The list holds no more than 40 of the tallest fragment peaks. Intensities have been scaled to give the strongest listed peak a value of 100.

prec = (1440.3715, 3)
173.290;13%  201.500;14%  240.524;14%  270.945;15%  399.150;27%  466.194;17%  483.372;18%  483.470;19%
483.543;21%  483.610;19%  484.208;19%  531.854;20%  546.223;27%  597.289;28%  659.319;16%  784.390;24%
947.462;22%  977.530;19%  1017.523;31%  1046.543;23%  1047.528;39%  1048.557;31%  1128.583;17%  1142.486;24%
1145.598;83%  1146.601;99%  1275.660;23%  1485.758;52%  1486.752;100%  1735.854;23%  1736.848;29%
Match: ELGFTHVYVVPEQELPDGEFPTVSYPNPEAAEAFELGLK
Assignment confidence: tentative, 60%
Precursor neutral mass: 4318.093 Da
Fragment annotation:
PDGE internal	399.150
PDGEF internal	546.223
PEQEL internal	597.289
b8	947.462
y9	977.530
y10	1048.557
b10	1145.598
b10 M+1	1146.601
y14	1485.758
y16	1735.854
y16 M+1	1736.848

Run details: Sample conditions: material: cell lysate; treatment: vehicle (DMSO); time: 4 h. The proteins underwent trypsin digestion. Instrument used: Orbitrap Fusion.